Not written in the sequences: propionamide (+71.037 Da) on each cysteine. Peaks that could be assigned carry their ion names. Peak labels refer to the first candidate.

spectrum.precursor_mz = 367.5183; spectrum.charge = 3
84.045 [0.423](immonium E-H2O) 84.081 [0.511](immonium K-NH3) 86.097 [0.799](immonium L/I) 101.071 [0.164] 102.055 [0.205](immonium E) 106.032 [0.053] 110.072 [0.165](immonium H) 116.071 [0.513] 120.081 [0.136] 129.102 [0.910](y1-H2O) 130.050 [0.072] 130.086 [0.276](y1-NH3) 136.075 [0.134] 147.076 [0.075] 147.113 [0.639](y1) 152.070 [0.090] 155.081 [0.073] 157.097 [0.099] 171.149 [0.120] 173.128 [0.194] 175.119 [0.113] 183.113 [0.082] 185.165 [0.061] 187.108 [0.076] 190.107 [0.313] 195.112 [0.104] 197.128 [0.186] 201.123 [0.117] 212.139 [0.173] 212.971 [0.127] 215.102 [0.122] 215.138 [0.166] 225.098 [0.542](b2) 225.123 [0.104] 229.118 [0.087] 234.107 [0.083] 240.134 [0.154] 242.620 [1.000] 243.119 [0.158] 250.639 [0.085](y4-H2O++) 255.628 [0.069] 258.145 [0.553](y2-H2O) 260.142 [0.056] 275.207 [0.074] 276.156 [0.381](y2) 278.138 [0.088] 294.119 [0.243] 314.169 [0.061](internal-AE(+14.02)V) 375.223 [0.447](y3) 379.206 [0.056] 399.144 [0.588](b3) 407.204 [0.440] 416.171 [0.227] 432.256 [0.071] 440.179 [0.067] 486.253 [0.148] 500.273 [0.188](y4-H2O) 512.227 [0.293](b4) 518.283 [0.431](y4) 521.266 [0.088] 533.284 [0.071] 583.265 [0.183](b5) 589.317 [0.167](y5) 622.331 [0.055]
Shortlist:
1) SHCIAE(+14.02)VEK: probable, 90%
Monoisotopic mass: 1099.5332 Da | Explained intensity: 54% | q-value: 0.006 | Source protein: Albumin (ALB, P02769) | Organism: Bos taurus

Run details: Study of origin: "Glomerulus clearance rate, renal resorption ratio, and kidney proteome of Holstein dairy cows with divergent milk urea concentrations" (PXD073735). Biological source: Bos taurus. Recorded for this sample: strain: German Holstein; material: kidney cortex and medulla; medium: total mixed ration, 15% crude protein. Digestion protease: trypsin. Instrument: Q Exactive HF.